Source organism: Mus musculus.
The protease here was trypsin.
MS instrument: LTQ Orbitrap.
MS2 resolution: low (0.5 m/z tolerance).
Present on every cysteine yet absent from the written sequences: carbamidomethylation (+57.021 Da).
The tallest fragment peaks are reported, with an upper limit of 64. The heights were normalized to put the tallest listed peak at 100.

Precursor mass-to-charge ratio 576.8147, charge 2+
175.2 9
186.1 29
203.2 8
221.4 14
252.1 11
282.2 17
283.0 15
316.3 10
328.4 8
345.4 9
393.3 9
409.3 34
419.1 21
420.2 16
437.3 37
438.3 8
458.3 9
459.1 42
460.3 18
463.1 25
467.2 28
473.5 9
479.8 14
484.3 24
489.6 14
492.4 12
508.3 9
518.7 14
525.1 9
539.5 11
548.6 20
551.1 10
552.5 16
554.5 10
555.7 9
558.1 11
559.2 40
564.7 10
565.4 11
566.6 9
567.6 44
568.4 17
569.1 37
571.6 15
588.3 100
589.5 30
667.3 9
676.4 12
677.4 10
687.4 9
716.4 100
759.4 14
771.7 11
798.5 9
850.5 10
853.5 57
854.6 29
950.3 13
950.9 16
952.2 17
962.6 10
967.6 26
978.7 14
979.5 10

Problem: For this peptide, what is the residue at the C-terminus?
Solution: It is arginine (R).

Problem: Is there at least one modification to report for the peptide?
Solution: No modifications to list.

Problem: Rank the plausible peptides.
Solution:
1) GKNHKENVAR, probability 99%

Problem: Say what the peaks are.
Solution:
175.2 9 y1
186.1 29 b2
203.2 8 n/a
221.4 14 n/a
252.1 11 n/a
282.2 17 b3-H2O
283.0 15 n/a
316.3 10 n/a
328.4 8 n/a
345.4 9 n/a
393.3 9 n/a
409.3 34 a4
419.1 21 b4-H2O
420.2 16 n/a
437.3 37 b4
438.3 8 b4 isotope
458.3 9 n/a
459.1 42 y4
460.3 18 y4 isotope
463.1 25 n/a
467.2 28 n/a
473.5 9 n/a
479.8 14 n/a
484.3 24 y8++
489.6 14 n/a
492.4 12 n/a
508.3 9 n/a
518.7 14 n/a
525.1 9 n/a
539.5 11 n/a
548.6 20 n/a
551.1 10 n/a
552.5 16 n/a
554.5 10 n/a
555.7 9 n/a
558.1 11 n/a
559.2 40 n/a
564.7 10 n/a
565.4 11 b5
566.6 9 n/a
567.6 44 parent-H2O++
568.4 17 n/a
569.1 37 n/a
571.6 15 n/a
588.3 100 y5
589.5 30 n/a
667.3 9 n/a
676.4 12 b6-H2O
677.4 10 n/a
687.4 9 n/a
716.4 100 y6
759.4 14 n/a
771.7 11 n/a
798.5 9 n/a
850.5 10 n/a
853.5 57 y7
854.6 29 y7 isotope
950.3 13 n/a
950.9 16 n/a
952.2 17 n/a
962.6 10 n/a
967.6 26 y8
978.7 14 b9
979.5 10 b9 isotope

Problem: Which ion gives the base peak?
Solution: The annotation at m/z 588.3 is y5, which stands for the last 5 residues (ENVAR), charge 1+.